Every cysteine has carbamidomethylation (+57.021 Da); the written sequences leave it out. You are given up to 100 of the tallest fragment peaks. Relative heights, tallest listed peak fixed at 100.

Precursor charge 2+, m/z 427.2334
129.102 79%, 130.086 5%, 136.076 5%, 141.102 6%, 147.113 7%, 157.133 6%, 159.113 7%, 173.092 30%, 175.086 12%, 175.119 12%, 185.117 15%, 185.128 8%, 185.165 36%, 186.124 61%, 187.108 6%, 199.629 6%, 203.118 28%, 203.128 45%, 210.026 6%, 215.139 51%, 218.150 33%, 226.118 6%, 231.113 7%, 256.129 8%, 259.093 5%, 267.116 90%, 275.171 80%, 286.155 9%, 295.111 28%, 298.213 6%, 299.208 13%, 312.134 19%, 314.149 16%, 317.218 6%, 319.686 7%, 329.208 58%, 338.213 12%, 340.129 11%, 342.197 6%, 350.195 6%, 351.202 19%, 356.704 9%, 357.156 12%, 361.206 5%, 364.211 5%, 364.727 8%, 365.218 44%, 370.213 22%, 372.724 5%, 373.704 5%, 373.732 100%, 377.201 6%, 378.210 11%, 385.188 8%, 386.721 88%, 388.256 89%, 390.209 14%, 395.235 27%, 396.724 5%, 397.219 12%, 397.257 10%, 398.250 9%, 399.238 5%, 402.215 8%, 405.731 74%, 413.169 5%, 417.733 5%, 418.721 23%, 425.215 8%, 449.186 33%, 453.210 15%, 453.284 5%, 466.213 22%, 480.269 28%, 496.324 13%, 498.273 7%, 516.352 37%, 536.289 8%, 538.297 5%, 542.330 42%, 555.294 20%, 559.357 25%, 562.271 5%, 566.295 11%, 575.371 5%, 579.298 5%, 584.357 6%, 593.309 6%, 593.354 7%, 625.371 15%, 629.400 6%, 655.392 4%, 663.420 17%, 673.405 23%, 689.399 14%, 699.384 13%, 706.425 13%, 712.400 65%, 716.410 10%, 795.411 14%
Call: M(+15.99)FK(+43.01)IGKA
Match probability: 0.90
Mods: oxidation on M1 and carbamylation on K3; Formula: C38H64N10O10S; Calculated mass: 852.4528 Da; Precursor mass error: -0.6 ppm; Cleavages seen: 5 of 6; Stretches of unproven order: K6-A7
Fragment assignments: {"y2": 218.150, "y3": 275.171, "y4": 388.256, "y5": 559.357, "y6": 706.425, "b2": 295.111, "b3": 466.213, "b4": 579.298, "y5-NH3": 542.330, "y6-NH3": 689.399, "b2-CH4SO": 231.113, "b3-CH4SO": 402.215, "b3-NH3": 449.186, "b4-NH3": 562.271, "b6-H2O²⁺": 373.704, "a2": 267.116, "p-CH4SO²⁺": 395.235, "p-NH3²⁺": 418.721, "internal IGK": 299.208}

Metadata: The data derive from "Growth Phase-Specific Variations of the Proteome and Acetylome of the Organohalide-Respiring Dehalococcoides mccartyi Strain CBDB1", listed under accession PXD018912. This sample is of Dehalococcoides mccartyi CBDB1 origin. The study examines how the proteome and the lysine acetylome of the organohalide-respiring bacterium Dehalococcoides mccartyi strain CBDB1 change across growth phases when it grows on 1,2,3-trichlorobenzene. Triplicate cultures were harvested in exponential and stationary phase. A second experiment also covered the inoculum and a control culture without electron acceptor, alongside transcript quantification of reductive dehalogenase genes. Proteins were digested with trypsin.